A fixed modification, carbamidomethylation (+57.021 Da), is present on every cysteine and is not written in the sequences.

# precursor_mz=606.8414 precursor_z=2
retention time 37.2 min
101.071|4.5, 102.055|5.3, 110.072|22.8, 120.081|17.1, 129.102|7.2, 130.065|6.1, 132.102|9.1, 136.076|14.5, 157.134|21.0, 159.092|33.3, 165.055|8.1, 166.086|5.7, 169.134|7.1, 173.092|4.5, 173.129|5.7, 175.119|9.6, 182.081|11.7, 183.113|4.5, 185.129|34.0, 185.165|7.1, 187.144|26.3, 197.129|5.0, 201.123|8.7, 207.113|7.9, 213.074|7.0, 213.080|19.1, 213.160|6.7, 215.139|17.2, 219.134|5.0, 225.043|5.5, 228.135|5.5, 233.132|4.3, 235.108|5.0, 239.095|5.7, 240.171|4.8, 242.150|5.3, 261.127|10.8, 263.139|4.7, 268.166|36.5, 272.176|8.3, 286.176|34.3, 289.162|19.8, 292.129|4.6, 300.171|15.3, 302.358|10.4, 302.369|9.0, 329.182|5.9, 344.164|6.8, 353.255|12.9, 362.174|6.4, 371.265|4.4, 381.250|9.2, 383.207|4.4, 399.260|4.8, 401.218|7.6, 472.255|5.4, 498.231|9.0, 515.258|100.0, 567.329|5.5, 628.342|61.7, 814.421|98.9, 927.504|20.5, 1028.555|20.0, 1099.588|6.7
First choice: IATLWLPENR [confident]
Modified residues: none
Molecular formula: C56H89N15O15
Error: +1.6 ppm
Intensity explained: 68%
Bonds covered: 8 of 9
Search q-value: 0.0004
What each peak is:
101.071|4.5 (none), 102.055|5.3 (imm. E), 110.072|22.8 (none), 120.081|17.1 (none), 129.102|7.2 (none), 130.065|6.1 (none), 132.102|9.1 (none), 136.076|14.5 (none), 157.134|21.0 (a2), 159.092|33.3 (imm. W), 165.055|8.1 (none), 166.086|5.7 (none), 169.134|7.1 (none), 173.092|4.5 (int. AT), 173.129|5.7 (none), 175.119|9.6 (y1), 182.081|11.7 (none), 183.113|4.5 (none), 185.129|34.0 (b2), 185.165|7.1 (none), 187.144|26.3 (int. TL-CO), 197.129|5.0 (int. TL-H2O), 201.123|8.7 (none), 207.113|7.9 (none), 213.074|7.0 (none), 213.080|19.1 (none), 213.160|6.7 (none), 215.139|17.2 (int. TL), 219.134|5.0 (none), 225.043|5.5 (none), 228.135|5.5 (none), 233.132|4.3 (none), 235.108|5.0 (none), 239.095|5.7 (none), 240.171|4.8 (none), 242.150|5.3 (none), 261.127|10.8 (none), 263.139|4.7 (none), 268.166|36.5 (b3-H2O), 272.176|8.3 (int. LW-CO), 286.176|34.3 (b3), 289.162|19.8 (y2), 292.129|4.6 (none), 300.171|15.3 (int. LW), 302.358|10.4 (none), 302.369|9.0 (none), 329.182|5.9 (none), 344.164|6.8 (none), 353.255|12.9 (none), 362.174|6.4 (none), 371.265|4.4 (a4), 381.250|9.2 (b4-H2O), 383.207|4.4 (int. TLW-H2O), 399.260|4.8 (b4), 401.218|7.6 (int. TLW), 472.255|5.4 (int. ATLW), 498.231|9.0 (y4-NH3), 515.258|100.0 (y4), 567.329|5.5 (b5-H2O), 628.342|61.7 (y5), 814.421|98.9 (y6), 927.504|20.5 (y7), 1028.555|20.0 (y8), 1099.588|6.7 (y9)

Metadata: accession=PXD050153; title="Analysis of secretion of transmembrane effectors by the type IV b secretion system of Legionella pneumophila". Sample organism: Legionella pneumophila. The digesting enzyme was trypsin. Tandem mass spectra were obtained on Q Exactive by means of HCD fragmentation.